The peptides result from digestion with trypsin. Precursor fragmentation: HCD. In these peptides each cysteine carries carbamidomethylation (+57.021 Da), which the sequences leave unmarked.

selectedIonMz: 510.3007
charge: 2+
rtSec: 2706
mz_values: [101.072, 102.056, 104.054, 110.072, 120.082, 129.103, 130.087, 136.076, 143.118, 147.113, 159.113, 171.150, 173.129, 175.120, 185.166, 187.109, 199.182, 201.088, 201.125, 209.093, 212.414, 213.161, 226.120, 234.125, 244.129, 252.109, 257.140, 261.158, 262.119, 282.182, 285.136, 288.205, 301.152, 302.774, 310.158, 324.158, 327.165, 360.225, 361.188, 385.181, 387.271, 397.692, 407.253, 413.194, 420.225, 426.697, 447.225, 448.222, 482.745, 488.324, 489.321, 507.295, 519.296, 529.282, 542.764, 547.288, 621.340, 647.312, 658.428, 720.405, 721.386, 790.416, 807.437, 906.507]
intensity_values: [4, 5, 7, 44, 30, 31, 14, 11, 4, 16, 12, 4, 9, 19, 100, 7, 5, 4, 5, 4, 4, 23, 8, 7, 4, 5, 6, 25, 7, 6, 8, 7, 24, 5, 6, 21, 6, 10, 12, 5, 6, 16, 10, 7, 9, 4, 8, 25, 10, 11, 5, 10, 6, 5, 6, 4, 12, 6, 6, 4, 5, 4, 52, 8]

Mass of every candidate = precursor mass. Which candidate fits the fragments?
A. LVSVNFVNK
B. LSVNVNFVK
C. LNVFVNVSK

The answer is A.

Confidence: 99%
Peak assignments: 147.11 = y1 | 261.16 = y2 | 360.23 = y3 | 507.30 = y4 | 621.34 = y5 | 720.41 = y6 | 807.44 = y7 | 906.51 = y8 | 213.16 = b2 | 129.10 = y1-H2O | 130.09 = y1-NH3 | 244.13 = y2-NH3 | 790.42 = y7-NH3 | 282.18 = b3-H2O | 185.17 = a2 | 159.11 = internal VS-CO | 187.11 = internal VS | 234.13 = internal NF-CO | 262.12 = internal NF | 301.15 = internal SVN | 361.19 = internal VNF | 448.22 = internal SVNF | 120.08 = Imm-F